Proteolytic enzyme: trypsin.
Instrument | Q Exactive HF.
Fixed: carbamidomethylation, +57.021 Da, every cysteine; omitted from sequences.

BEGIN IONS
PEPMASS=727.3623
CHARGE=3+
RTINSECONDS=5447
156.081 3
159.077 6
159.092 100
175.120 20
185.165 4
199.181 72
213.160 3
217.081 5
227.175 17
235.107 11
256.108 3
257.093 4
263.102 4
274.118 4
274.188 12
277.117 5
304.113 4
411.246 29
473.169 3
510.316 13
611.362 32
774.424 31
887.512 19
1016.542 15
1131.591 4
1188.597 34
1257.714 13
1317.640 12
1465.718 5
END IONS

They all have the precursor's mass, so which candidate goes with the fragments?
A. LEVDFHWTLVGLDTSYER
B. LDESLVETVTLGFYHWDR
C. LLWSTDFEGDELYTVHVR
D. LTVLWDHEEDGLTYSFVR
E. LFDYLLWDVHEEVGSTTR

Result: C, LLWSTDFEGDELYTVHVR. How many b and y ions match? 1 for A, 1 for B, 12 for C, 2 for D and 1 for E.

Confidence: 0.99
What each peak is:
immonium W 159.09
a2 199.18
y10 1188.60
y5 611.36
y6 774.42
y3 411.25
y1 175.12
y7 887.51
b2 227.18
y8 1016.54
y4 510.32
y11 1317.64
y2 274.19
int. DF-CO 235.11
int. TD 217.08
int. FE 277.12
y9 1131.59
int. STD 304.11
int. WS 274.12
int. DF 263.10
int. WS-H2O 256.11